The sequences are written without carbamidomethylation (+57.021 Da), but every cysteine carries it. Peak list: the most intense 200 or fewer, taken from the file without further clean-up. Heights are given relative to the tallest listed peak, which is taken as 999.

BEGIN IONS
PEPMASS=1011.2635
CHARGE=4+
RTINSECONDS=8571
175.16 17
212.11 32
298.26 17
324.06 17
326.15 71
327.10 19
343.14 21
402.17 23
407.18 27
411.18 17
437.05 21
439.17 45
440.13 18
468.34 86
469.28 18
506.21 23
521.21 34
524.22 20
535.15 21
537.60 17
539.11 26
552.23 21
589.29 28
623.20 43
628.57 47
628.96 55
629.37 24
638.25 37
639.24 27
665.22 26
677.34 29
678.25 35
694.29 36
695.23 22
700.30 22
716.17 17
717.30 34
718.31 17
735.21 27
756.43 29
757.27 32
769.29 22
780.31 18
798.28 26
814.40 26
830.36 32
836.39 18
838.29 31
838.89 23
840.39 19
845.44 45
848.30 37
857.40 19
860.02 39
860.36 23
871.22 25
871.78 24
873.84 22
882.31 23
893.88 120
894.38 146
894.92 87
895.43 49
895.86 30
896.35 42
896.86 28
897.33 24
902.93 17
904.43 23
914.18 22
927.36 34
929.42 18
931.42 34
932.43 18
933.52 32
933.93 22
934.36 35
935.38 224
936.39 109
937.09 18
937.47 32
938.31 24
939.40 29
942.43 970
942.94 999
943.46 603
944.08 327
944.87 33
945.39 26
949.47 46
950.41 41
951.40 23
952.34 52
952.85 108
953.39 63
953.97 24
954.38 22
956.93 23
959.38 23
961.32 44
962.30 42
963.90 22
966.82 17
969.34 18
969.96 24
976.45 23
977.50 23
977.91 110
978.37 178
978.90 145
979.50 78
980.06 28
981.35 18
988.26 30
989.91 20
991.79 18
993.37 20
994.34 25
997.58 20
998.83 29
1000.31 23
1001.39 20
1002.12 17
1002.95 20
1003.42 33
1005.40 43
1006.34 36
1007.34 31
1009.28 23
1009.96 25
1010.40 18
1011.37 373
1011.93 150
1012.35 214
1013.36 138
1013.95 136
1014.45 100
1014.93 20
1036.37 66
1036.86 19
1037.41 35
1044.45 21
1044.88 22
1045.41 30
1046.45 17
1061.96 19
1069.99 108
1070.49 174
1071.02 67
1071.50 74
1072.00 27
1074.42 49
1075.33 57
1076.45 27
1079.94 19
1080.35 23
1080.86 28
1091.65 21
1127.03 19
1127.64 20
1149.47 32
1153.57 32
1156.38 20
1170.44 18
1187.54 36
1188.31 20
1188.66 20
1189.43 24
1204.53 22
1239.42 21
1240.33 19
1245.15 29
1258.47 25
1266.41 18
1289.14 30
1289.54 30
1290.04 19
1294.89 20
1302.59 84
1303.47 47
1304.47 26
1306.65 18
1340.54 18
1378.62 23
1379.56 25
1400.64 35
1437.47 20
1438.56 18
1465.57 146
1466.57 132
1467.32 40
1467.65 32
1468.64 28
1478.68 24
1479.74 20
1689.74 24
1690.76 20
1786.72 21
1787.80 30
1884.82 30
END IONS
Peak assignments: 402.17 -> y3+, 468.34 -> y8++, 539.11 -> b6+, 638.25 -> b7+, 798.28 -> b8+, 838.29 -> y7+, 894.38 -> y16++, 935.38 -> y8+, 936.39 -> y8+ isotope, 942.94 -> y17++, 952.85 -> b17++ or y26+++, 961.32 -> b9+, 978.37 -> y18++, 1013.95 -> y19++, 1036.37 -> y9+, 1070.49 -> y20++, 1074.42 -> b10+, 1149.47 -> y10+, 1187.54 -> b11+, 1302.59 -> b12+, 1303.47 -> b12+ isotope, 1378.62 -> y12+, 1465.57 -> b13+, 1466.57 -> b13+ isotope, 1689.74 -> y15+, 1690.76 -> y15+ isotope
Ranking:
1. GGHTSVVCYLLDYPNNLLAAPPPDVTQLTPPSHDLNR - 99%
PTMs: only the fixed ones | Elemental formula: C179H277N49O56S | Calculated mass: 4041.0055 Da | Error: +4.8 ppm | Matched intensity: 28% | Bond coverage: 20 of 36 | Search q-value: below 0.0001 | Order not shown by the fragments: G1-V6, P14-L17, P23-V25, T26-Q27, P31-D34, L35-R37

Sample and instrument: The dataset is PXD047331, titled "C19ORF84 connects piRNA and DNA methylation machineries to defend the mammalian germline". This one is from Mus musculus. Proteins were digested with trypsin. Instrument: Orbitrap Fusion Lumos; fragmentation: HCD. The fragment scans are low resolution (about ±0.5 m/z).